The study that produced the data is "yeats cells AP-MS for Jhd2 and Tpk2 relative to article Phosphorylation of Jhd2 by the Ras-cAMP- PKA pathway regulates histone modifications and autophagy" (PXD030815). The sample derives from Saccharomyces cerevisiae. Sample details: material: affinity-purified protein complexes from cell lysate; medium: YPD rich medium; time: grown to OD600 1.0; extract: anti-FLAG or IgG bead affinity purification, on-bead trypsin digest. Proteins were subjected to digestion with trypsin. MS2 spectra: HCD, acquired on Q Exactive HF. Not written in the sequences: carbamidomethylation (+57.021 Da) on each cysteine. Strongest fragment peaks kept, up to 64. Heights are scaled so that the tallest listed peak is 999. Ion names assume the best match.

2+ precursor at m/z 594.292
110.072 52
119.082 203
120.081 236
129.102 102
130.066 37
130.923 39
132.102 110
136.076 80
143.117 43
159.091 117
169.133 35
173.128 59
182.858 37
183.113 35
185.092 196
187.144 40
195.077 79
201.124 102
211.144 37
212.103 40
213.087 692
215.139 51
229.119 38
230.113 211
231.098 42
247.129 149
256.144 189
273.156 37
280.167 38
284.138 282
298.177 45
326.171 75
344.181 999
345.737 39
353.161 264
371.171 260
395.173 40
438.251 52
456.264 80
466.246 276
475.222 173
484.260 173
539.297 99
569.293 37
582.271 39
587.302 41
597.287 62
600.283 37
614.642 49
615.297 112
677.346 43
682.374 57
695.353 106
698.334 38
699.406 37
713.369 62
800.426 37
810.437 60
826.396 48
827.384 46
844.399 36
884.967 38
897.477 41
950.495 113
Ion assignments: 132.102 [y_1 +L], 247.129 [y_2 +D], 344.181 [y_3 +P], 475.222 [y_4 +M], 230.113 [b_2 +TQ], 600.283 [b_5 +PWS], 713.369 [b_6 +I], 844.399 [b_7 +M], 229.119 [y_2-H2O], 326.171 [y_3-H2O], 212.103 [b_2-H2O], 213.087 [b_2-NH3], 582.271 [b_5-H2O], 695.353 [b_6-H2O], 826.396 [b_7-H2O], 827.384 [b_7-NH3], 173.128 [int(SI-CO)], 183.113 [int(SI-H2O)], 201.124 [int(SI)], 256.144 [int(PW-CO)], 284.138 [int(PW)], 353.161 [int(PWS-H2O)], 371.171 [int(PWS)], 615.297 [int(PWSIM)], 159.091 [imm W]
Proposed peptide: TQPWSIMPDL
Match confidence: confident
Mods: none | Share of listed intensity explained: 60% | Bonds covered: 6 of 9 | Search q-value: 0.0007 | Observed mass: 1186.569 Da | Termini: one end was not made by the enzyme | Order not shown by the fragments: T1-Q2, P3-S5